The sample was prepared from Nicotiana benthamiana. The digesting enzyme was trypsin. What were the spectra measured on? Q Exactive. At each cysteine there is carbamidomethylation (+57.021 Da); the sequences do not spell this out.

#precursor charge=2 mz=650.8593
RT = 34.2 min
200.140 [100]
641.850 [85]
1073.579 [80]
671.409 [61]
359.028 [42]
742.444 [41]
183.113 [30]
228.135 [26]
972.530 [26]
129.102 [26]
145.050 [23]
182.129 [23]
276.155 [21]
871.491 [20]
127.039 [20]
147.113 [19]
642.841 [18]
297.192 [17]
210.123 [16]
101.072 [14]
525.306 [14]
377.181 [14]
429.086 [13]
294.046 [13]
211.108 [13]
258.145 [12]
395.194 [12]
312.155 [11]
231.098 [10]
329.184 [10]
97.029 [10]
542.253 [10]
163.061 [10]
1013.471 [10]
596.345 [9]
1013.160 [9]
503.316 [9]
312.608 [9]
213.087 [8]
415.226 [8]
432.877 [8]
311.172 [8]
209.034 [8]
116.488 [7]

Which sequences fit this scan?
QVTTEAPAKVEK, probability 99%

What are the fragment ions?
- a1, 101.07
- y1-H2O, 129.10
- y1, 147.11
- a2, 200.14
- b2-H2O, 210.12
- b2-NH3, 211.11
- int TE-H2O, 213.09
- b2, 228.14
- int TE, 231.10
- y2-H2O, 258.15
- y2, 276.16
- int PAK, 297.19
- b3-H2O, 311.17
- b3-NH3, 312.16
- b3, 329.18
- y4, 503.32
- int PAKVE, 525.31
- b5-NH3, 542.25
- prec-H2O^2+, 641.85
- y6, 671.41
- y7, 742.44
- y8, 871.49
- y9, 972.53
- y10, 1073.58

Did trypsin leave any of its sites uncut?
After K9; 1 in total.

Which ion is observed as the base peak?
Peak at m/z 200.140, assigned a2: the first 2 residues (QV), charge 1+, minus CO.

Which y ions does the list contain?
y1, y2, y4, y6, y7, y8, y9 and y10.

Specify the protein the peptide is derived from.
Ferredoxin--NADP reductase, leaf-type isozyme, chloroplastic (PETH, O04977, Nicotiana tabacum), residues 55 to 66 (other genes whose proteins hold it: 3).